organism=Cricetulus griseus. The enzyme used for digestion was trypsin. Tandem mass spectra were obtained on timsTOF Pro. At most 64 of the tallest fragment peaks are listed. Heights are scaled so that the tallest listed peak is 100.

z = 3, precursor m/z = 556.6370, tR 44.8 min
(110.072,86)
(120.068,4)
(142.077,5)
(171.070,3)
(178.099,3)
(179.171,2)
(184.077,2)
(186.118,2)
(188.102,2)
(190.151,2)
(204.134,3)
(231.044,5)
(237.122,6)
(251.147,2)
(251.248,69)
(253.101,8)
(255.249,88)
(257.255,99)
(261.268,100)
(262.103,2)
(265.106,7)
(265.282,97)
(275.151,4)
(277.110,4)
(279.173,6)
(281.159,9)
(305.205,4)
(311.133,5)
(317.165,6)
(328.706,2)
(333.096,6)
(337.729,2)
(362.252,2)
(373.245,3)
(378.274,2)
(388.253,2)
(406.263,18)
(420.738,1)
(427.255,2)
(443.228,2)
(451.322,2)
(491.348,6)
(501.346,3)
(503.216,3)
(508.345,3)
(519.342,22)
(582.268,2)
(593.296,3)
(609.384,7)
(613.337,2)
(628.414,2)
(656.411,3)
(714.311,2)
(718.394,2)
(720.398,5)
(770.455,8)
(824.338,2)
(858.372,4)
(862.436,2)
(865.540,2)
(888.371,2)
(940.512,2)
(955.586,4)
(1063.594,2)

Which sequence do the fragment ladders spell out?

Neutral precursor mass: 1666.889 Da, from m/z 556.6370 at charge 3+.

y-ion ladder, read starting at the C-terminus, from H2O plus a proton (19.018):
y1 451.322: +432.304 = K(+304.21)
y2 508.345: +57.023 = G
y3 609.384: +101.039 = T
Last y -> MH+ (whole peptide): 1058.51 = a gap that this step does not resolve

b series, N-terminal residue first, counted from a proton (1.007):
b1 406.263: +405.256 = T with the terminal +304.21
b2 519.342: +113.079 = L/I
b3 656.411: +137.069 = H
b4 770.455: +114.044 = N

b 770.455 plus y 609.384 differs from the neutral mass plus two protons by 289.06 = a gap that may be C(+57.02) + E (this step gives no order)

Result: (tmtpro)-TLHN{289.06}TGK(tmtpro), incomplete where a mass is shown. L = Leu or Ile.

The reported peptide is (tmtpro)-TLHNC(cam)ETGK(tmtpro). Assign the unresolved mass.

289.06 = C(cam)E (calculated 289.073)
Whole peptide: calculated 1666.896 Da, measured 1666.889.

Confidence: confident, 99%
Ion assignments: 110.072 = H immonium, 519.342 = b2, 406.263 = b1, 770.455 = b4, 609.384 = y3, 491.348 = a2, 508.345 = y2, 656.411 = b3, 628.414 = a3, 451.322 = y1, 378.274 = a1, 328.706 = b3++